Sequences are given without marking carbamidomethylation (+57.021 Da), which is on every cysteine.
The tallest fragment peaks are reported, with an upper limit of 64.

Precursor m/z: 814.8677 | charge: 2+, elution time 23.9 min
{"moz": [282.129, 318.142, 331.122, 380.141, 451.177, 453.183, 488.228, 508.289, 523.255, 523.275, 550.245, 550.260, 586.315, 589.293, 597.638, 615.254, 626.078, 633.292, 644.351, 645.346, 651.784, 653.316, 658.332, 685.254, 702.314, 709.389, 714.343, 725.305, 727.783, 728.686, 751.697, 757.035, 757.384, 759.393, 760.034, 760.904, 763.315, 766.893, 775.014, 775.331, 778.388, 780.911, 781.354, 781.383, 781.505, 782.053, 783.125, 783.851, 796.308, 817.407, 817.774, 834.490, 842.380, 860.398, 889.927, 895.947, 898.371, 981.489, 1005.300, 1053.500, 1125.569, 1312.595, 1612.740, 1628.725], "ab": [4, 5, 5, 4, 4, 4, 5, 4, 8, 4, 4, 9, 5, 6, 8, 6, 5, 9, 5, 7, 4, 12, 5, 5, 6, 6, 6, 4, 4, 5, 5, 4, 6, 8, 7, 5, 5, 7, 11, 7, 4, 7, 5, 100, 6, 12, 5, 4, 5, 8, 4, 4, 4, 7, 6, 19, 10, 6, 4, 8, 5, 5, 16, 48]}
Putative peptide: SQTDSLVEGTYSGER, probability 60%
Peak assignments: 1312.595 [y12], 860.398 [b8], 615.254 [b6-NH3], 714.343 [b7-NH3], 842.380 [b8-H2O]

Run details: Digestion of the proteins employed trypsin.